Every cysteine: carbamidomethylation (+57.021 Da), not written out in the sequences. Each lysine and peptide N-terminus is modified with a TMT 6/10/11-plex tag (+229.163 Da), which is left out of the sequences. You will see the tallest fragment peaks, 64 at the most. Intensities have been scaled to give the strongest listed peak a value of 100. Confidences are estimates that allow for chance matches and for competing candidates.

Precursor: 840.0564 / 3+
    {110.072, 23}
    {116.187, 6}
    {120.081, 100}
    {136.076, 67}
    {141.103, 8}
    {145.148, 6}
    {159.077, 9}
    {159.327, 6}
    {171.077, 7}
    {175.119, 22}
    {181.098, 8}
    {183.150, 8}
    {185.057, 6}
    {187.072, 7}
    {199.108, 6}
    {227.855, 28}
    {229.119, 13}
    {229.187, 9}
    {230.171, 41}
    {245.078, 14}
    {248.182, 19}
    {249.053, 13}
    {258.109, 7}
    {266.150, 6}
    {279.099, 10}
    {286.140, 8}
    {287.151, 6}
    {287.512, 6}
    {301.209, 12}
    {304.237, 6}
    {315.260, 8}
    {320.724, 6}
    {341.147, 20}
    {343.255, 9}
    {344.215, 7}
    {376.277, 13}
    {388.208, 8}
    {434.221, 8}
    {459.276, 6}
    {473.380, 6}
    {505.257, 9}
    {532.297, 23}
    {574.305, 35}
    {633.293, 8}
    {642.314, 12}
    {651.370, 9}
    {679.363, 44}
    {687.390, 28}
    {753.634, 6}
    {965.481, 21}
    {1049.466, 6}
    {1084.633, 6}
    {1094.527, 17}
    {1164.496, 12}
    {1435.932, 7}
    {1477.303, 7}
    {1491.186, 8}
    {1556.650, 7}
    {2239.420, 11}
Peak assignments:
m/z 175.119: y1
m/z 434.221: y3
m/z 505.257: y4
m/z 642.314: y5
m/z 1049.466: y8
m/z 1164.496: y9
m/z 301.209: b1
m/z 459.276: b3
m/z 574.305: b4
m/z 687.390: b5
m/z 965.481: b7
m/z 1094.527: b8
m/z 159.077: TG internal
m/z 229.119: DL internal
m/z 245.078: DE internal
m/z 279.099: YD internal
m/z 286.140: GDL internal
m/z 110.072: Imm-H
m/z 120.081: Imm-F
m/z 136.076: Imm-Y
m/z 230.171: whole tag
Best hit: ATGDLYDEFIDEFMHACVR, almost certain
Modifications: only the fixed ones
Error: -1.3 ppm
Share of listed intensity explained: 55%
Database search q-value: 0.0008
Neutral mass: 2517.147 Da

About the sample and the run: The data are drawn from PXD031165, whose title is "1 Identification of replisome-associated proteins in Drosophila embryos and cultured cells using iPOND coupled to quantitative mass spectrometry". Organism of origin: Drosophila melanogaster. iPOND (isolation of proteins on nascent DNA) coupled to TMT quantitative proteomics was used to identify replication fork-associated proteins in post-MZT Drosophila embryos and cultured S2 cells. EdU pulse-labelled samples were compared with thymidine chase controls across biological replicates multiplexed in one TMT experiment per system. Recorded for this sample: extract: iPOND streptavidin pull-down of EdU-labelled nascent chromatin; multiplexed conditions: EdU pulse and thymidine chase replicates. The sample was digested using trypsin. The data were collected using HCD fragmentation.